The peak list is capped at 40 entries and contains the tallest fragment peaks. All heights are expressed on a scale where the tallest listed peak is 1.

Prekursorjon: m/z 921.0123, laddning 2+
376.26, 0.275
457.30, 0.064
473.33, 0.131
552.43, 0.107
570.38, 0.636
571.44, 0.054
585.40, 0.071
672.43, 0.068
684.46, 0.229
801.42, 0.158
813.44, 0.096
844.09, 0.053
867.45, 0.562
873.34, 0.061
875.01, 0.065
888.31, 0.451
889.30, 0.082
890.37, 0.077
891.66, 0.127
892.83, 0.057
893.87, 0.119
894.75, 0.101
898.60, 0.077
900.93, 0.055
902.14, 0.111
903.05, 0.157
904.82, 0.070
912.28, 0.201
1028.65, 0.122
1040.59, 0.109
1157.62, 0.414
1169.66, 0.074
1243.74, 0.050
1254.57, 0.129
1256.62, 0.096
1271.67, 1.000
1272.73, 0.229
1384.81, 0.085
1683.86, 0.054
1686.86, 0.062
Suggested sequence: [TMT6plex]-GGIGASENLENPPK[TMT6plex] (prob. 0.99)
Mods: a TMT 6/10/11-plex tag on the N-terminus and a TMT 6/10/11-plex tag on K14; Theoretical neutral mass: 1840.0096 Da; Precursor error: +0.2 ppm; Share of listed intensity explained: 66%; Bond coverage: 9 of 13; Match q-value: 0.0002; Protein: Protein transport protein Sec16A (SEC16A, O15027); Location: 783-796; Taxon: Homo sapiens; Measured neutral mass: 1840.010 Da; Order not shown by the fragments: G1-I3, G4-A5, N8-L9
Peak annotations: b11 1271.67 | y3 570.38 | b10 1157.62 | y1 376.26 | b11 iso1 1272.73 | y4 684.46 | precursor-H2O(2+) 912.28 | b7 801.42 | y2 473.33 | b11-NH3 1254.57 | b9 1028.65 | y7 1040.59 | y3-H2O 552.43 | y5 813.44 | y9 1256.62 | y11 1384.81 | b8-NH3 898.60 | y8 1169.66 | b5 585.40 | b6 672.43 | b3 457.30 | y3 iso1 571.44 | a11 1243.74

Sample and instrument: The sample comes from Homo sapiens. Conditions of this sample: fraction: 17. Protease used: trypsin. Instrument and fragmentation method: Orbitrap Fusion Lumos, CID. MS2 resolution: low (0.5 m/z tolerance).